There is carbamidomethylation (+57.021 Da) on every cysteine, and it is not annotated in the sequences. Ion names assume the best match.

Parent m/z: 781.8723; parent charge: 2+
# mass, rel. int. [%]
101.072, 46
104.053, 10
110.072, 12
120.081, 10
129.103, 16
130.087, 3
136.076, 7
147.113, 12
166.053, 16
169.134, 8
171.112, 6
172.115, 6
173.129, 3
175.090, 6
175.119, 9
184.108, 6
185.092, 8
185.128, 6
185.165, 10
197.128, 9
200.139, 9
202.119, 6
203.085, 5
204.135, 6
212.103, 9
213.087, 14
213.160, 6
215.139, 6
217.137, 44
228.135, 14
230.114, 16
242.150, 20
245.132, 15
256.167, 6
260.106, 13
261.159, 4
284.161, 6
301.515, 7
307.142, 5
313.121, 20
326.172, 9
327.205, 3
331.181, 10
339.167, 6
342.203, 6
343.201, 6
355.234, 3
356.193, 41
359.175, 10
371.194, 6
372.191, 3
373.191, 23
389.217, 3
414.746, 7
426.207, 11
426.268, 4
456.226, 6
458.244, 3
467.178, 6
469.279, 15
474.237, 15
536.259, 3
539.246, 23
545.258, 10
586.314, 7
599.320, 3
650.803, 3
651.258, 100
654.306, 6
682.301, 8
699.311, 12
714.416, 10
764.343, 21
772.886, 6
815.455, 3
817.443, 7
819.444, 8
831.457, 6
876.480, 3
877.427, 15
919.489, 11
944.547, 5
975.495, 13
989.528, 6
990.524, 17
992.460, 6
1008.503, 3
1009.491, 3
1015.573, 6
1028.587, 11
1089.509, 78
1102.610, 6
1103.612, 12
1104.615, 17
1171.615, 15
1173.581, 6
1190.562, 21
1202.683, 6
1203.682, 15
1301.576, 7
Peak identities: {"147.113": "y1 +K", "307.142": "y2 +C", "467.178": "y3 +C", "651.258": "y5 +PS", "764.343": "y6 +L", "877.427": "y7 +L", "992.460": "y8 +D", "1089.509": "y9 +P", "545.258": "y9^2", "1190.562": "y10 +T", "245.132": "b2 +ML", "373.191": "b3 +Q", "474.237": "b4 +T", "129.103": "y1-H2O", "130.087": "y1-NH3", "536.259": "y9-H2O^2", "1301.576": "y11-NH3", "650.803": "y11-H2O^2", "456.226": "b4-H2O", "217.137": "a2", "326.172": "internal PDL", "342.203": "internal DLL", "343.201": "internal LQT", "101.072": "immonium Q", "104.053": "immonium M"}
ID: MLQTPDLLPSCCK, confident
Calculated mass: 1561.7303 Da
Precursor mass error: -0.1 ppm
Backbone bonds with an ion: 10 of 12
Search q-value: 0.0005
From protein: UTP20 small subunit processome component (UTP20, A0A8V0YC22)
Neutral mass: 1561.730 Da
Another precursor seems to contribute: AMGVVIATGVNTEIGK, 2+, precursor 780.43. Ions: b2 203.085, y2 204.135, b3 260.106, b4 359.175, b5 458.244, y8 817.443, y10 989.528, y11 1102.610

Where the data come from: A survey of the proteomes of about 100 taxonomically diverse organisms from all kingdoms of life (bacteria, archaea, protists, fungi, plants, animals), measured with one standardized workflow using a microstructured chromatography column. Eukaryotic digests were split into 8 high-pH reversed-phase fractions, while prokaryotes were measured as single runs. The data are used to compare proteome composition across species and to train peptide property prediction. The digestion used trypsin. Tandem mass spectra were obtained on Q Exactive by means of HCD fragmentation.